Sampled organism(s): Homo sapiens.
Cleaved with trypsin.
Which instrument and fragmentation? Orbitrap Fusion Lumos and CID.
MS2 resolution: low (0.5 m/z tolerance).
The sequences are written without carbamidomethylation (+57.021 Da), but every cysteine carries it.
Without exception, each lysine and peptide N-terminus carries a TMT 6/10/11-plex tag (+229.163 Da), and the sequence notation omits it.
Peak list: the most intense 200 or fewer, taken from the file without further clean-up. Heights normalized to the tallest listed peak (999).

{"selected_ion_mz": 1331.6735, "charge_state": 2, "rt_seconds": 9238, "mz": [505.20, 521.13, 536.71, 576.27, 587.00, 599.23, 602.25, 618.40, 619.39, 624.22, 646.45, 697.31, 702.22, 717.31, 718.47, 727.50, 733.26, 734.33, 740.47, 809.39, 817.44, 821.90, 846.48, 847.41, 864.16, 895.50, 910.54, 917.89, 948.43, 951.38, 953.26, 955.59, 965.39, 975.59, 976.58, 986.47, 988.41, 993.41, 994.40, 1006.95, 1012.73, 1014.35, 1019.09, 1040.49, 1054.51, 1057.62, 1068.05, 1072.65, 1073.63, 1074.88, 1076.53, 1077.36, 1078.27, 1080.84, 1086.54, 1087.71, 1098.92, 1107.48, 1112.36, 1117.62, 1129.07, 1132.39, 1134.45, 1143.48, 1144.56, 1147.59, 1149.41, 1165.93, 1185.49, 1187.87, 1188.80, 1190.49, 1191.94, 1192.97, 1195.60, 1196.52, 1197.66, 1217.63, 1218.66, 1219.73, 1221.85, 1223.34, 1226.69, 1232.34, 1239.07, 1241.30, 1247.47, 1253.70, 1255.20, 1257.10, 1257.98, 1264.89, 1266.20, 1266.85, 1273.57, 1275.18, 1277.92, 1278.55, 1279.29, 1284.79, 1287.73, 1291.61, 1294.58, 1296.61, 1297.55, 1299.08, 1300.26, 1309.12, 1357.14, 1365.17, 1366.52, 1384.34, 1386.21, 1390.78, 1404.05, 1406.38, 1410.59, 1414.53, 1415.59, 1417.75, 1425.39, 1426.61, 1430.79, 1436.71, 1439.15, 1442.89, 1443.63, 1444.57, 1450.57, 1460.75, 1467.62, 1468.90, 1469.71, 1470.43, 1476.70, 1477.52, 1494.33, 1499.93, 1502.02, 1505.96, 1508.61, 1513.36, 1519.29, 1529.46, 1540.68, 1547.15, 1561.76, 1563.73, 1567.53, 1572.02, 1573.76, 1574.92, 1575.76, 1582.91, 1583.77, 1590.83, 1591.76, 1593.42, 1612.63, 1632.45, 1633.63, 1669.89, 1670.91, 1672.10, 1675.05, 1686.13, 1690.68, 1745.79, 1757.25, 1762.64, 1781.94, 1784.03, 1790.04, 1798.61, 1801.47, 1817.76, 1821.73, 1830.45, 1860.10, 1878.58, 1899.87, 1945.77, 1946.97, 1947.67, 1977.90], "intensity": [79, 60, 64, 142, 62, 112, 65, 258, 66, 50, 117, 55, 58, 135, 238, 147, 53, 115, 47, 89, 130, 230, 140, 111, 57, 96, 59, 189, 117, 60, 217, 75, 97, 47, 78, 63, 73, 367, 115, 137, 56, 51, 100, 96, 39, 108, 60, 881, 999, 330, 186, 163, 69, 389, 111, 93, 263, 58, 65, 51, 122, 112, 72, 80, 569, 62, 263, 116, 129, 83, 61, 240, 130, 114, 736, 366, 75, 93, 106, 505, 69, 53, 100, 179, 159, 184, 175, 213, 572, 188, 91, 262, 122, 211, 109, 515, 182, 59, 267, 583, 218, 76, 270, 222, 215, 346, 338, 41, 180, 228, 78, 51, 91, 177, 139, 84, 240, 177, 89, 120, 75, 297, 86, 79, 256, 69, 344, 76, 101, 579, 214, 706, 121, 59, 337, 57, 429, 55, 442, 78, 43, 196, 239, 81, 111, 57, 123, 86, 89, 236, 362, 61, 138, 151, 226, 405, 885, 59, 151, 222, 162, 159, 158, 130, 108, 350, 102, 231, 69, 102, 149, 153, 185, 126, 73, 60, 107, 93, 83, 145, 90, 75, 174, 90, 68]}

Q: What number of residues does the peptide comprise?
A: 18 amino acid residues.

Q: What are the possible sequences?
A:
  IMQDFESDTFFPEIDLEK 0.99

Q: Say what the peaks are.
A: y7 at 1072.65; b8 at 1195.60; y8 at 1219.73; b11 at 1590.83; b7 at 1080.84; b6 at 993.41; b8 13C at 1196.52; b11-NH3 at 1573.76; b10 at 1443.63; b10-NH3 at 1426.61; y3 at 618.40; b9 at 1296.61; b9 13C at 1297.55; y12 at 1669.89; y12 13C at 1670.91; y11 at 1582.91; y13-NH3 at 1781.94; y5 or b5-H2O at 846.48; b4 at 717.31; b6 13C at 994.40; y2 at 505.20; b6-NH3 at 976.58; b10 13C at 1444.57; y3 13C at 619.39; b3 at 602.25; b11-NH3 13C at 1574.92; b9-H2O at 1278.55

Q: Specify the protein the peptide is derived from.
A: Dihydrofolate reductase (DHFR, P00374), residues 139 to 156.